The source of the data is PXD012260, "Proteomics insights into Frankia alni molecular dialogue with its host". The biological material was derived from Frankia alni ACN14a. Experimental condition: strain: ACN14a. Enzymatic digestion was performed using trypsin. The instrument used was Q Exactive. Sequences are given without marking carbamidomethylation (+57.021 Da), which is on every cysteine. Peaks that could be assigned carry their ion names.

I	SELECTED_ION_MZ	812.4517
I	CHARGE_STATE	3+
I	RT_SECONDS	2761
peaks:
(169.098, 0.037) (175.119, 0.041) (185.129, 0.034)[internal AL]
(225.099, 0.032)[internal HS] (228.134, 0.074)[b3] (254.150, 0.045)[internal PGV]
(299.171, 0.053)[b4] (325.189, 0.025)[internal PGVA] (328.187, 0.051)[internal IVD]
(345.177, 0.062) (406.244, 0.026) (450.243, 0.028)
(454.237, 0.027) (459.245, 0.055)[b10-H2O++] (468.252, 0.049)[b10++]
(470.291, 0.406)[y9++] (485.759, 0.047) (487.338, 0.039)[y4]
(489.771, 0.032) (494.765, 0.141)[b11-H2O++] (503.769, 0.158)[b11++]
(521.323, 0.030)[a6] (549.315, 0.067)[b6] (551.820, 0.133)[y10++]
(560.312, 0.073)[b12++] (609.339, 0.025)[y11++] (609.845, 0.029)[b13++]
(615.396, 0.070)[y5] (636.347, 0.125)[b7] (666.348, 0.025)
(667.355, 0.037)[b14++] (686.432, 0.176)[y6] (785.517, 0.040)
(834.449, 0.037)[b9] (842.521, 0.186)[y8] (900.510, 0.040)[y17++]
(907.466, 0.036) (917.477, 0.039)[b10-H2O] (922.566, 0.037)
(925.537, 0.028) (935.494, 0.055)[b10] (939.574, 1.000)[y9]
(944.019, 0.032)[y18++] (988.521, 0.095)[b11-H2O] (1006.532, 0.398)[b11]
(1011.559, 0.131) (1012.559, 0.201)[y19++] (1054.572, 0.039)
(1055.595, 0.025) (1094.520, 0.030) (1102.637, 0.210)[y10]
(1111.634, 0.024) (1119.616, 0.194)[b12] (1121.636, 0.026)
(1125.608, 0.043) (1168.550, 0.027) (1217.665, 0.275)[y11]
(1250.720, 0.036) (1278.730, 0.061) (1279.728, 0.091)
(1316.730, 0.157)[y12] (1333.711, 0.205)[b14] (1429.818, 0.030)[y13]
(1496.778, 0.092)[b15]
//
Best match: GVAALHSPTTAIVDYPGVAQALRK (0.99)
Modifications: none
Elemental formula: C109H179N31O32
Error: +0.0 ppm
Explained intensity: 84%
From protein: Enzyme putative FAD/NAD(P)-binding domain (FRAAL4528, Q0RH63)
Observed mass: 2434.333 Da
Residues whose order the peaks leave open: G1-A3, P8-T9, G17-V18, A21-K24